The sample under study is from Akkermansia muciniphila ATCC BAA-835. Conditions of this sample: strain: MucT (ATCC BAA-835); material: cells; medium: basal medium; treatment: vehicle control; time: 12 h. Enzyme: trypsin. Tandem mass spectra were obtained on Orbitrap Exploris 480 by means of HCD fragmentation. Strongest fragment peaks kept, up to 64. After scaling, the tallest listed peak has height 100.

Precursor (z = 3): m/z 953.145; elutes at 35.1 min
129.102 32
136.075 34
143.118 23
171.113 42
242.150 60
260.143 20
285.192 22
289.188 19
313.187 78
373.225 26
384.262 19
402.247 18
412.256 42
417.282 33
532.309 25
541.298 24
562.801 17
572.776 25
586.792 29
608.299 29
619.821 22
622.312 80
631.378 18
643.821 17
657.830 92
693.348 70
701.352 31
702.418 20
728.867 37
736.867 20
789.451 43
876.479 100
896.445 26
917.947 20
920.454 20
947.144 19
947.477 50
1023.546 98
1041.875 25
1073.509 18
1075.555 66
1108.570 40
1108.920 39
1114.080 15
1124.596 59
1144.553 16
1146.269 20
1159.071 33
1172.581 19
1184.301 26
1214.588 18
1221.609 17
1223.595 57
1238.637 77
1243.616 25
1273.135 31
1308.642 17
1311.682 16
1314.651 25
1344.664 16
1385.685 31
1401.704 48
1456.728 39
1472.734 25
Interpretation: VAAAVETSDKEAAAAAYNTFSSAVDKAAK
Match probability: 0.99
Modifications: none; Chemical formula: C123H197N33O45; Monoisotopic mass: 2856.4141 Da; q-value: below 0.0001; Protein's organism: Akkermansia muciniphila; Neutral mass: 2856.413 Da; Residues the ladder does not order: V1-A2, T7-A12, A27-K29
Marked peaks:
129.102 → y1-18
136.075 → imm Y
143.118 → a2
171.113 → b2
242.150 → b3
285.192 → a4
289.188 → y3
313.187 → b4
384.262 → a5
412.256 → b5
417.282 → y4
532.309 → y5
541.298 → b6
562.801 → y11^2+
586.792 → b12^2+
619.821 → y12^2+
622.312 → b13^2+
631.378 → y6
657.830 → b14^2+
693.348 → b15^2+
701.352 → y13^2+
702.418 → y7
728.867 → b16^2+
736.867 → y14^2+
789.451 → y8
876.479 → y9
896.445 → y27^3+
917.947 → b19^2+
947.144 → parent-18^3+
947.477 → parent-17^3+
1023.546 → y10
1124.596 → y11
1159.071 → y23^2+
1172.581 → b12
1214.588 → y24-18^2+
1221.609 → y12-17
1223.595 → y24^2+
1238.637 → y12
1243.616 → b13
1273.135 → y25^2+
1308.642 → y26^2+
1314.651 → b14
1385.685 → b15
1401.704 → y13
1456.728 → b16
1472.734 → y14